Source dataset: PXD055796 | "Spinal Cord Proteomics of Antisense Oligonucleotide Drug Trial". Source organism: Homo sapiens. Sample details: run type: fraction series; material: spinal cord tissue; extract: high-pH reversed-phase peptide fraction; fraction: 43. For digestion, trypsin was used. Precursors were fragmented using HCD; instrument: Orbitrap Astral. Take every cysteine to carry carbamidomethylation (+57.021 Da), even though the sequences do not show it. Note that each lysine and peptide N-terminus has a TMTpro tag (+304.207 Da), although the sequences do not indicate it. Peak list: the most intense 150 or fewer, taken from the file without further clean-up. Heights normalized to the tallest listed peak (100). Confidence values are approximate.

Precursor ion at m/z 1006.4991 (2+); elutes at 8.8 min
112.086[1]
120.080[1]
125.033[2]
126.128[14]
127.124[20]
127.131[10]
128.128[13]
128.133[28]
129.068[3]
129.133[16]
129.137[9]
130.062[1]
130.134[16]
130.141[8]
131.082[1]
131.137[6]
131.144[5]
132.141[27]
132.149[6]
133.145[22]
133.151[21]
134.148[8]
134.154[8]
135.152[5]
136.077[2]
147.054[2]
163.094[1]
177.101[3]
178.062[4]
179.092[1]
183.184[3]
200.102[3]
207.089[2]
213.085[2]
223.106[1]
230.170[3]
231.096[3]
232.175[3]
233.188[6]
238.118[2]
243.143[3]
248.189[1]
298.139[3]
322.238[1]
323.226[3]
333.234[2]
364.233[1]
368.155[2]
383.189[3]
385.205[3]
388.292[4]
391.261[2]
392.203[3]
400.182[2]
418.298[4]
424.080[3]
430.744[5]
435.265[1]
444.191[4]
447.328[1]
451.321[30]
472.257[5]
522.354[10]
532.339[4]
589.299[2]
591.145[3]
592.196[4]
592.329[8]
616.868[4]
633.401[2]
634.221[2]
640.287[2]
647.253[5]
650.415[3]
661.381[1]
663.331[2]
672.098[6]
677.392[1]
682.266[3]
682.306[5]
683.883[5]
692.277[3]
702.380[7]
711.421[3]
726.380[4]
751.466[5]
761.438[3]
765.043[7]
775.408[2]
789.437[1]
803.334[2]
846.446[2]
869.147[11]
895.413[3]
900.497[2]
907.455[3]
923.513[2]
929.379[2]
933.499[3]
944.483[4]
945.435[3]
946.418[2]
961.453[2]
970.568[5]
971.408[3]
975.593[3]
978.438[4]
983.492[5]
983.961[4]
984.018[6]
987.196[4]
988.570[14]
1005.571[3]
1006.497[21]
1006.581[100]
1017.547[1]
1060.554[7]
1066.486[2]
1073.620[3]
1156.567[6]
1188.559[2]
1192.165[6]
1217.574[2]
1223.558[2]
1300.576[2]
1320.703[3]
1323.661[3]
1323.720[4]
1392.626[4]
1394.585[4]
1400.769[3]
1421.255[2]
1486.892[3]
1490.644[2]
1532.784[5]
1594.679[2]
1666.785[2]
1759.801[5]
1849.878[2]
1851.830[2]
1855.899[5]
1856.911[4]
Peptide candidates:
1) LNEQAAELFESGEDR [90%]
Mods: only the fixed ones; Elemental formula: C79[13C]7H135N21[15N]2O32; Calculated monoisotopic mass: 2010.9819 Da; Error: +0.9 ppm; Intensity explained: 38%; Cleavages seen: 6 of 14; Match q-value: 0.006; Protein: Ubiquitin carboxyl-terminal hydrolase 25 (USP25, Q9UHP3); Position in protein: 935-949; Taxon: Homo sapiens; Stretches of unproven order: A5-E7, L8-F9, E10-R15
Peaks accounted for:
mz,ion
692.277,y6
1223.558,y11
1594.679,y14
418.298,b1
532.339,b2
661.381,b3
789.437,b4
1060.554,b7
1320.703,b9
633.401,a3
761.438,a4
1006.497,prec^2
112.086,Imm-R-NH3
120.080,Imm-F
126.128,tag reporter
127.124,tag reporter
127.131,tag reporter
128.128,tag reporter
128.133,tag reporter
129.133,tag reporter
129.137,tag reporter
130.134,tag reporter
130.141,tag reporter
131.137,tag reporter
131.144,tag reporter
132.141,tag reporter
132.149,tag reporter
133.145,tag reporter
133.151,tag reporter
134.148,tag reporter
134.154,tag reporter
135.152,tag reporter